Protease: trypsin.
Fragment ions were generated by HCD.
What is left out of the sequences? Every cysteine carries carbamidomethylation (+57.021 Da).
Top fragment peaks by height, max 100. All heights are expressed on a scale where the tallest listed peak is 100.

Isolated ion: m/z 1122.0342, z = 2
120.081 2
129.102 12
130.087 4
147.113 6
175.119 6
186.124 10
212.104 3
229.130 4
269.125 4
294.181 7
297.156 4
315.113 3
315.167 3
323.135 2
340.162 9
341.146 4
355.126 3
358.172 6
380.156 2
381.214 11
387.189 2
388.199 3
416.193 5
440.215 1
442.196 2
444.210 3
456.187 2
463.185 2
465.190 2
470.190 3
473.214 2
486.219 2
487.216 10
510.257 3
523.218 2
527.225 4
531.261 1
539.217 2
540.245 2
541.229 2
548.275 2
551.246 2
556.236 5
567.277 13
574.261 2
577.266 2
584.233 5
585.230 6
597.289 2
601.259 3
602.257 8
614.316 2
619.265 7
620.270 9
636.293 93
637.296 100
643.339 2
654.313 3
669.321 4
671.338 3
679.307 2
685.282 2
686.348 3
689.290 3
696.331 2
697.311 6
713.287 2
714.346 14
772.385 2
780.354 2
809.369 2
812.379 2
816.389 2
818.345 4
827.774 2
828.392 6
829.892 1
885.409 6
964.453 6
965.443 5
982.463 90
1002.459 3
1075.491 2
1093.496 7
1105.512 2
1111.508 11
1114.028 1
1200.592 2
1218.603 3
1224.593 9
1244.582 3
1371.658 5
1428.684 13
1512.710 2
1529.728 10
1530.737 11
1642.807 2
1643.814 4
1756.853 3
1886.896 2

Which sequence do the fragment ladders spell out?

Precursor (2+) at m/z 1122.0342: neutral mass 2242.054 Da.

The y series is read from the C-terminus and starts from water plus a proton (19.018):
y1 147.113: +128.095 = K
y2 294.181: +147.068 = F
y3 381.214: +87.033 = S
y4 510.257: +129.043 = E
y5 567.277: +57.020 = G
y7 828.392: +261.115 = a gap that may be F + N (this step gives no order)
y8 885.409: +57.017 = G
y9 982.463: +97.054 = P
y10 1111.508: +129.045 = E
y11 1224.593: +113.085 = L/I
y12 1371.658: +147.065 = F
y13 1428.684: +57.026 = G
y15 1642.807: +214.123 = a gap that may be L/I + T (this step gives no order)
y16 1756.853: +114.046 = N
End of the y ladder to MH+: 486.21 = an unread stretch

b ions read from the N-terminal end; the starting point is a proton (1.007):
b2 229.130: +228.123 = a gap that may be D + L/I, or E + V (this step gives no order)
b3 358.172: +129.042 = E
b4 487.216: +129.044 = E
b5 601.259: +114.043 = N
b6 714.346: +113.087 = L/I
b? 1529.728: +815.382 = an unread stretch

Between the cleavages of b 714.346 and y 1428.684, by the precursor mass: 101.04 = T
Between the cleavages of b 1529.728 and y 828.392, by the precursor mass: 114.05 = N
Between the cleavages of b 1529.728 and y 567.277, by the precursor mass: 147.06 = F

Sequence with mass gaps: <228.123>EENLTGFLEPGNFGESFK. Mass does not tell L from I, so L stands for either.

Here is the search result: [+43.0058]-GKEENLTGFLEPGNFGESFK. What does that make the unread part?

228.123 = [+43.0058]-GK (calculated 228.122)
Its calculated mass is 2242.054 Da, and the precursor gives 2242.054.

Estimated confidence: 99%
Fragment assignments: 982.463 [y9]; 714.346 [b6]; 567.277 [y5]; 1428.684 [y13]; 129.102 [y1-18]; 1111.508 [y10]; 381.214 [y3]; 1530.737 [b14 13C]; 487.216 [b4]; 1529.728 [b14]; 340.162 [b3-18]; 1224.593 [y11]; 602.257 [int(PGNFGE)]; 294.181 [y2]; 1093.496 [y10-18]; 964.453 [y9-18]; 885.409 [y8]; 358.172 [b3]; 147.113 [y1]; 697.311 [b6-17]; 828.392 [y7]; 584.233 [b5-17]; 416.193 [int(PGNF)]; 1371.658 [y12]; 965.443 [y9-17]; 341.146 [b3-17]; 130.087 [y1-17]; 229.130 [b2]; 269.125 [int(PGN)]; 510.257 [y4]; 1002.459 [b9-17]; 212.104 [b2-17]; 601.259 [b5]; 1244.582 [b11-17]; 1756.853 [y16]; 686.348 [a6]; 470.190 [b4-17]; 486.219 [int(EENL)]; 1512.710 [b14-17]; 120.081 [imm F]; 473.214 [int(PGNFG)]; 696.331 [b6-18]; 387.189 [int(KEE)]; 1642.807 [y15]; 829.892 [b15-18^2]